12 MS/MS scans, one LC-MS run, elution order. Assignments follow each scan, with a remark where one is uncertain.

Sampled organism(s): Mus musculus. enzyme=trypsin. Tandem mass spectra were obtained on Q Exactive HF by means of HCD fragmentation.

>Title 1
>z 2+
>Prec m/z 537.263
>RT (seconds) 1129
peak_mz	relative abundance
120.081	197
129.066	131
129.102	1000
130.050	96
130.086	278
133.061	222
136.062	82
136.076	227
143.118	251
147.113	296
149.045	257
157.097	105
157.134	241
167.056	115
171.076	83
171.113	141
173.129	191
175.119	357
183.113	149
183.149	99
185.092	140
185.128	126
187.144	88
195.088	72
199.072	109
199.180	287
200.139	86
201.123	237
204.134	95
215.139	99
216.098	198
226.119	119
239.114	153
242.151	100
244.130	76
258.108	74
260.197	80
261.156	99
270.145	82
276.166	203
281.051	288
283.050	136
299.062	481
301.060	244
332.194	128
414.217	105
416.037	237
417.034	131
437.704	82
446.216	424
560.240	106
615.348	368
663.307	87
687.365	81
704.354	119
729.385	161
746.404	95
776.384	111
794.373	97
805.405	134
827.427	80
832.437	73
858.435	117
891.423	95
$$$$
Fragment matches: 175.119 = y1 +R; 276.166 = y2 +T; 615.348 = y5 +PLE; 729.385 = y6 +N; 858.435 = y7 +E; 216.098 = b2 +TN; 199.072 = b2-NH3
Suggested sequence: TNENPLETR, 0.80

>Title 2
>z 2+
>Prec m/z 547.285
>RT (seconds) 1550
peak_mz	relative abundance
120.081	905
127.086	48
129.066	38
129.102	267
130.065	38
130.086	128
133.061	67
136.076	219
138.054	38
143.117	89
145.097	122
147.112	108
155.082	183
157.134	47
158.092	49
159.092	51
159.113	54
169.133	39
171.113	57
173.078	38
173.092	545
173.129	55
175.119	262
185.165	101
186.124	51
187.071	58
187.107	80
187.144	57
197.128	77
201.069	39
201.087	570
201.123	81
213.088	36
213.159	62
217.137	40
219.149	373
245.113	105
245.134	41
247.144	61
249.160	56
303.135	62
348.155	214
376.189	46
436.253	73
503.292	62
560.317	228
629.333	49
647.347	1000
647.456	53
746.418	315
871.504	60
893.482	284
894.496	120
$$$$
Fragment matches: 175.119 = y1 +R; 503.292 = y4 +SQL; 560.317 = y5 +G; 647.347 = y6 +S; 746.418 = y7 +V; 893.482 = y8 +F; 201.087 = b2 +AE; 348.155 = b3 +F; 158.092 = y1-NH3; 629.333 = y6-H2O; 173.092 = a2; 159.113 = int VS-CO; 187.107 = int VS; 219.149 = int FV-CO; 247.144 = int FV; 376.189 = int EFV; 120.081 = imm F
Suggested sequence: AEFVSGSQLR, 0.99
Mods: none
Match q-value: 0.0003

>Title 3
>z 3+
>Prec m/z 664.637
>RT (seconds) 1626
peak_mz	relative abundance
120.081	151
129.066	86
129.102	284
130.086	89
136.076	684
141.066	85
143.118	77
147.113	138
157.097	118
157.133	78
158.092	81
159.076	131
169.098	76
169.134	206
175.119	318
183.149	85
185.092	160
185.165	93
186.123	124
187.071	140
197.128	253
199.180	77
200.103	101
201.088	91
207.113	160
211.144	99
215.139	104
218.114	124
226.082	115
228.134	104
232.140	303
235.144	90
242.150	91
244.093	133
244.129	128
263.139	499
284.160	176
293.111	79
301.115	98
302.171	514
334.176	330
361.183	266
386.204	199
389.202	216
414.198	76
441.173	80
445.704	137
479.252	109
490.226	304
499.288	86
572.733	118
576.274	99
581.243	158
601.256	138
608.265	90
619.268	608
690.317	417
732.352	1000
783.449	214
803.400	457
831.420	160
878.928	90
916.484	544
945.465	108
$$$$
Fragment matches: 175.119 = y1 +R; 232.140 = y2 +G; 361.183 = y3 +E; 490.226 = y4 +E; 619.268 = y5 +E; 732.352 = y6 +L; 831.420 = y7 +V; 945.465 = y8 +N; 441.173 = b4; 581.243 = b10++; 158.092 = y1-NH3; 601.256 = y5-H2O; 572.733 = b10-NH3++; 136.076 = imm Y
Suggested sequence: SSEHKN[+0.9840]AYENVLEEEGR, 0.90
Mods: deamidation on N6
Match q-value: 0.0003

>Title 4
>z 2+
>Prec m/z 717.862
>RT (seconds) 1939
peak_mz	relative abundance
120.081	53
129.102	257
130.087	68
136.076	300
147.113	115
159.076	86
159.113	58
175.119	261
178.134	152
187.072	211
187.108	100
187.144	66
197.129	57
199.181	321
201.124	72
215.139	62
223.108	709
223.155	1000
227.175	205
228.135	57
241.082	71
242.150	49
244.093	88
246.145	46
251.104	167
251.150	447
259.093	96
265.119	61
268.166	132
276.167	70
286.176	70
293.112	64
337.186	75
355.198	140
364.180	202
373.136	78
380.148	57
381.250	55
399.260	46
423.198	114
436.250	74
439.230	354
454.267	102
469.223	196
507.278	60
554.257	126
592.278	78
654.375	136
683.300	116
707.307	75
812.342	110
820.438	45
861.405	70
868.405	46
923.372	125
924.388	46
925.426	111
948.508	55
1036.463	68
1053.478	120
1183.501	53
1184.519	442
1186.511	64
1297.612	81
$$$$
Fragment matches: 147.113 = y1 +K; 592.278 = y5; 707.307 = y6 +N[+0.9840]; 923.372 = y8 +SE; 1036.463 = y9 +L; 227.175 = b2 +IL; 399.260 = b4 +AT; 129.102 = y1-H2O; 130.087 = y1-NH3; 201.124 = y2-NH3; 381.250 = b4-H2O; 199.181 = a2
Suggested sequence: ILATLSEN[+0.9840]NMEAK, 0.85
Mods: deamidation on N8
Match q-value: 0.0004

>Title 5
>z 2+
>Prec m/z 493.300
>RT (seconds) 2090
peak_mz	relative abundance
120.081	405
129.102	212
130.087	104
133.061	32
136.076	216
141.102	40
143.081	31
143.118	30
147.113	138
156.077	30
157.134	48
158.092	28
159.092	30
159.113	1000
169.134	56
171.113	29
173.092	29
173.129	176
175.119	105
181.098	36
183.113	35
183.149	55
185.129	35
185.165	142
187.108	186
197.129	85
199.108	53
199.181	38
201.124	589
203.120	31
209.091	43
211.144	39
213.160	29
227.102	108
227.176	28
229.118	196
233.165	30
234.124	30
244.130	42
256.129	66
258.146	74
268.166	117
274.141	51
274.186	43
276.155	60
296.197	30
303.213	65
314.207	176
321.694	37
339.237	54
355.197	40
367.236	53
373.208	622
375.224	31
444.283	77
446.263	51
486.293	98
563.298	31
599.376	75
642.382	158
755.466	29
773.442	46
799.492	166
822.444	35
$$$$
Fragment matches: 147.113 = y1 +K; 276.155 = y2 +E; 373.208 = y3 +P; 486.293 = y4 +L; 599.376 = y5 +L; 799.492 = y7 +SI; 187.108 = b2 +SV; 274.141 = b3 +S; 129.102 = y1-H2O; 130.087 = y1-NH3; 258.146 = y2-H2O; 355.197 = y3-H2O; 256.129 = b3-H2O; 159.113 = a2; 296.197 = int SIL-H2O; 314.207 = int SIL
Suggested sequence: SVSILLPEK, 0.99
Mods: none
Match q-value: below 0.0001

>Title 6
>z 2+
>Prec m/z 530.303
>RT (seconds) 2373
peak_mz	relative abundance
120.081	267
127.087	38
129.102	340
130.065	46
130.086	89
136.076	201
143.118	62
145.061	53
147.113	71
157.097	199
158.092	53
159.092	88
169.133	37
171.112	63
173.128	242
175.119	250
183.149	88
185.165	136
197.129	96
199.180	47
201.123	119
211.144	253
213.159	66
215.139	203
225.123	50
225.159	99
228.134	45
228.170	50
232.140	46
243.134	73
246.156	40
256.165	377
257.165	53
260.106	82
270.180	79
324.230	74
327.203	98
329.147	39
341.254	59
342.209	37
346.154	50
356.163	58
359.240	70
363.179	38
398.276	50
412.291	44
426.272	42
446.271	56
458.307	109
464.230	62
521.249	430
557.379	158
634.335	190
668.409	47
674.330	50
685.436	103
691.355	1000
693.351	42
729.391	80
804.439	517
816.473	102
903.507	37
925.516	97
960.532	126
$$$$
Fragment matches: 175.119 = y1 +R; 232.140 = y2 +G; 363.179 = y3 +M; 464.230 = y4 +T; 521.249 = y5 +G; 634.335 = y6 +L; 691.355 = y7 +G; 804.439 = y8 +L; 903.507 = y9 +V; 960.532 = y10 +G; 157.097 = b2 +VG; 256.165 = b3 +V; 426.272 = b5 +LG; 158.092 = y1-NH3; 346.154 = y3-NH3; 674.330 = y7-NH3; 129.102 = a2; 228.170 = a3; 398.276 = a5; 143.118 = int LG-CO; 171.112 = int LG; 185.165 = int VL-CO; 213.159 = int VL; 228.134 = int GLG; 270.180 = int GVL; 327.203 = int GVLG
Suggested sequence: VGVLGLGTMGR, 0.99
Mods: none
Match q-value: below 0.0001

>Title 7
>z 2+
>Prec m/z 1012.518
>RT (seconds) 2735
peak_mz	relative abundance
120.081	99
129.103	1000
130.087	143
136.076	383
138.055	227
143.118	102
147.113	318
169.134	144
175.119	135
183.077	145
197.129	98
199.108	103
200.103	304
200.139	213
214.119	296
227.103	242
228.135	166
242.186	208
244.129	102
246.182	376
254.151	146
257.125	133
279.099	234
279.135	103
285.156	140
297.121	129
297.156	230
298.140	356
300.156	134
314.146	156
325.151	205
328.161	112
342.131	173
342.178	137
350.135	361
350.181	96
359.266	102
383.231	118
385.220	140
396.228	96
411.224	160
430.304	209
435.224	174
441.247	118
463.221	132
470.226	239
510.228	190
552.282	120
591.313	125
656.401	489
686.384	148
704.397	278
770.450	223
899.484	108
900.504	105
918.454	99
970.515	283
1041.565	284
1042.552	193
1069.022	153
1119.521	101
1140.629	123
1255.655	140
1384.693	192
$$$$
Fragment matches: 147.113 = y1 +K; 246.182 = y2 +V; 359.266 = y3 +I; 430.304 = y4 +A; 656.401 = y6 +PE; 899.484 = y8 +EN; 970.515 = y9 +A; 1041.565 = y10 +A; 1140.629 = y11 +V; 1255.655 = y12 +D; 1384.693 = y13 +E; 200.103 = b2 +AQ; 257.125 = b3 +G; 314.146 = b4 +G; 129.103 = y1-H2O; 130.087 = y1-NH3; 183.077 = b2-NH3; 297.121 = b4-NH3; 510.228 = b6-NH3; 214.119 = int GGV; 298.140 = int PEA; 328.161 = int GGVN; 342.178 = int QGGV; 411.224 = int PEAI
Suggested sequence: AQGGVNIEDVAAENPEAIVK, 0.99
Mods: none
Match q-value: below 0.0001

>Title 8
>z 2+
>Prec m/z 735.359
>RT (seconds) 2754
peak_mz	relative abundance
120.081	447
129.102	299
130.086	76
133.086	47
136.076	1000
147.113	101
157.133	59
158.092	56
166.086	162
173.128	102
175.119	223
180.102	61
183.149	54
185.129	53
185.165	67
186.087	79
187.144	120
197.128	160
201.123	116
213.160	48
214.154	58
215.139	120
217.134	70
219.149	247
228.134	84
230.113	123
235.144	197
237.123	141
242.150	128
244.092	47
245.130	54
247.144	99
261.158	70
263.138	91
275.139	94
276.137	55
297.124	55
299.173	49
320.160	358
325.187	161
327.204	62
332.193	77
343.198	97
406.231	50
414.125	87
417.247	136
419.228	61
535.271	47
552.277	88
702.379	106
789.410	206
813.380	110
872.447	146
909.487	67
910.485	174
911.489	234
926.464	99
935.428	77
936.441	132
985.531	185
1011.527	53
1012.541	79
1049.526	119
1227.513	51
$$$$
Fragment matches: 166.086 = y1 +F; 237.123 = y2 +A; 247.144 = b2 +VF; 935.428 = b8; 219.149 = a2; 120.081 = imm F
Suggested sequence: VFQDKDAMLNAAF, 0.60

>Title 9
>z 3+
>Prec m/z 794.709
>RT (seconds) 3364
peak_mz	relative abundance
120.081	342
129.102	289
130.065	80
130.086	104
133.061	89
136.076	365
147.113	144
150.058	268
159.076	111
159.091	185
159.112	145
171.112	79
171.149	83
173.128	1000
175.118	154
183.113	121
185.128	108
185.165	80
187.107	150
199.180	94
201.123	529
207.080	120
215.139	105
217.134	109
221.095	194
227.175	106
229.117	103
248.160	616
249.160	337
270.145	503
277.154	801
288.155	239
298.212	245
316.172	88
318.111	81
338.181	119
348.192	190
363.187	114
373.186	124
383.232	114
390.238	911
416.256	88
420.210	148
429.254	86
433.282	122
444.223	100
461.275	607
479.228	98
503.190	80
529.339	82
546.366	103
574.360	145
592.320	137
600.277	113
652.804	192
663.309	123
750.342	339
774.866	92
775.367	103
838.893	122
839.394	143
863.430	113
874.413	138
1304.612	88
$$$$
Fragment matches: 150.058 = y1 +M; 207.080 = y2 +G; 201.123 = b2 +SL; 338.181 = b3 +H; 600.277 = b5 +FD; 1304.612 = b11; 652.804 = b11++; 774.866 = b13++ +PF; 838.893 = b14++ +Q; 874.413 = b15++ +A; 318.111 = y3-H2O; 183.113 = b2-H2O; 173.128 = a2; 373.186 = int PFQ; 444.223 = int PFQA; 120.081 = imm F; 775.367 = b13++ isotope; 839.394 = b14++ isotope
Suggested sequence: SLHFDPQDHNLPFQAISVEGM, 0.90
Mods: none
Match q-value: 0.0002

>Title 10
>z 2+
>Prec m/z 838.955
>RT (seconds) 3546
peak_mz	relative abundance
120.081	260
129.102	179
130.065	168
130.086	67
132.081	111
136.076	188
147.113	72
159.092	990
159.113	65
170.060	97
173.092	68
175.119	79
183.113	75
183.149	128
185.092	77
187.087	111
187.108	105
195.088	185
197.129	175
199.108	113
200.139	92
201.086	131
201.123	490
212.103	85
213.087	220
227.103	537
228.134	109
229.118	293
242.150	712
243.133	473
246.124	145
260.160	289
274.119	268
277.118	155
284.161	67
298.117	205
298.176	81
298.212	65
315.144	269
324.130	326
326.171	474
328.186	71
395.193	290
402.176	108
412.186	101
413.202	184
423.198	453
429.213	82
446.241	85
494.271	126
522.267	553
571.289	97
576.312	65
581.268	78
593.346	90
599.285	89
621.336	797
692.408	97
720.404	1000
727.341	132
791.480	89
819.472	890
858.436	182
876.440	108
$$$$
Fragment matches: 260.160 = y2 +QL; 446.241 = y3 +W; 858.436 = y7; 195.088 = b2 +GH; 324.130 = b3 +E; 423.198 = b4 +V; 522.267 = b5 +V; 621.336 = b6 +V; 720.404 = b7 +V; 819.472 = b8 +V; 242.150 = y2-H2O; 243.133 = y2-NH3; 429.213 = y3-NH3; 494.271 = a5; 692.408 = a7; 791.480 = a8; 159.113 = int VS-CO; 187.108 = int VS; 197.129 = int VP; 199.108 = int PE-CO; 201.123 = int EV-CO; 227.103 = int PE; 229.118 = int EV; 246.124 = int SW-CO; 274.119 = int SW; 298.212 = int VVV; 315.144 = int WQ; 326.171 = int VPE; 328.186 = int EVV; 402.176 = int SWQ; 413.202 = int PEVS; 599.285 = int PEVSW; 727.341 = int PEVSWQ; 159.092 = imm W
Suggested sequence: GHEVVVVVPEVSWQL, 0.99
Mods: none
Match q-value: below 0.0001

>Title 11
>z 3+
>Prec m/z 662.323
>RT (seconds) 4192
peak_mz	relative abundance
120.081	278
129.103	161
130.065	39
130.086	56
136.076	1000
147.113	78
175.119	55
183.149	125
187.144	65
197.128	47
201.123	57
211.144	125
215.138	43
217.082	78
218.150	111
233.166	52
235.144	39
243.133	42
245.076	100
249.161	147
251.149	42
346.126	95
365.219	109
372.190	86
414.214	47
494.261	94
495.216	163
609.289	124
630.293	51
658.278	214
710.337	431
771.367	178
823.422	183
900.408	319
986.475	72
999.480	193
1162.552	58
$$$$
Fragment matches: 147.113 = y1 +K; 218.150 = y2 +A; 365.219 = y3 +F; 494.261 = y4 +E; 609.289 = y5 +D; 710.337 = y6 +T; 823.422 = y7 +L; 986.475 = y8 +Y; 245.076 = b2 +DE; 495.216 = b4 +LH; 658.278 = b5 +Y; 771.367 = b6 +L; 900.408 = b7 +E; 999.480 = b8 +V; 1162.552 = b9 +Y; 129.103 = y1-H2O; 130.086 = y1-NH3; 201.123 = y2-NH3; 217.082 = a2; 630.293 = a5; 187.144 = int LT-CO; 197.128 = int LT-H2O; 215.138 = int LT; 243.133 = int EL; 251.149 = int LH; 346.126 = int TDE; 414.214 = int LHY; 120.081 = imm F; 136.076 = imm Y
Suggested sequence: DELHYLEVYLTDEFAK, 0.99
Mods: none
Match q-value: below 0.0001

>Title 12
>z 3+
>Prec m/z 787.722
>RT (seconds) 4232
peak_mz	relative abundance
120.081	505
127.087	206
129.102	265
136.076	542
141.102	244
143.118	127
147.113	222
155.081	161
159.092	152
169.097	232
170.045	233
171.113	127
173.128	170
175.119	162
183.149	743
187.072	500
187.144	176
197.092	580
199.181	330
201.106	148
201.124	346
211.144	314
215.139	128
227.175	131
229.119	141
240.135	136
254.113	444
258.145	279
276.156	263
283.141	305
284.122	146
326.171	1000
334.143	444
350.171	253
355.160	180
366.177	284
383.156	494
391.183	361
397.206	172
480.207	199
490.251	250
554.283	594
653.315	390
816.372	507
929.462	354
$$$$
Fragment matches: 147.113 = y1 +K; 276.156 = y2 +E; 391.183 = y3 +D; 490.251 = y4 +V; 653.315 = y5 +Y; 816.372 = y6 +Y; 929.462 = y7 +I; 197.092 = b2 +VN[-17.0265]; 254.113 = b3 +G; 383.156 = b4 +E; 480.207 = b5 +P; 129.102 = y1-H2O; 258.145 = y2-H2O; 169.097 = a2; 355.160 = a4; 283.141 = int PGQ; 284.122 = int GEP; 326.171 = int PLD; 397.206 = int GEPL; 554.283 = int PLDLD; 136.076 = imm Y
Suggested sequence: VN[-17.0265]GEPLDLDPGQTLIYYVDEK, 0.75